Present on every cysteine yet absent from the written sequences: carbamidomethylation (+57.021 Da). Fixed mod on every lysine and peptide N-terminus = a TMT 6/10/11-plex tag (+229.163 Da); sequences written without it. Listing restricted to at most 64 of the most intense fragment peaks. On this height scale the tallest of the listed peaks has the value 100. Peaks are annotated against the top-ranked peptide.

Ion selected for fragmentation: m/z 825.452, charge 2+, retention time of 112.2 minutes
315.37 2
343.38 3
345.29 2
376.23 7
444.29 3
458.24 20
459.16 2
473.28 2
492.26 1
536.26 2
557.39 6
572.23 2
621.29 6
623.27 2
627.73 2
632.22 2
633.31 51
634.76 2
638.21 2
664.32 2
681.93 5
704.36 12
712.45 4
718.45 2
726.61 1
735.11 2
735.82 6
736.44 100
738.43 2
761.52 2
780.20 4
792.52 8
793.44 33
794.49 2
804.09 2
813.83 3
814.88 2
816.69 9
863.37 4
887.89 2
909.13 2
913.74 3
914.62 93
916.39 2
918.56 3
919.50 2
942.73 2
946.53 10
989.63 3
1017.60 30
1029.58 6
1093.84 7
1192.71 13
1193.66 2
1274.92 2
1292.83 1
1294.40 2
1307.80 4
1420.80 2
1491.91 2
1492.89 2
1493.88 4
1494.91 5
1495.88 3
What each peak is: y1 376.23, y3 633.31, y4 704.36, y6 914.62, y7 1029.58, y8 1192.71, y9 1307.80, b1 343.38, b2 458.24, b3 621.29, b4 736.44, b6 946.53, b7 1017.60, a6 918.56, a7 989.63, parent-H2O++ 816.69, b2 13C 459.16, y8 13C 1193.66
Sequences that fit:
1) LDYDPLAPCK (0.99)
Chemical formula: C69[13C]8H122N14[15N]2O21S | Intensity explained: 71% | Order not shown by the fragments: P5-L6, P8-C9

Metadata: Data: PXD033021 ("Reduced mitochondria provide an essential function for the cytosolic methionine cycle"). Species sampled: Paratrimastix pyriformis. Conditions of this sample: material: cells; tmt channels: differential centrifugation subcellular fractions (LOPIT). Digested with trypsin. Which instrument and fragmentation? Orbitrap Fusion and CID. MS2 resolution: low (0.5 m/z tolerance).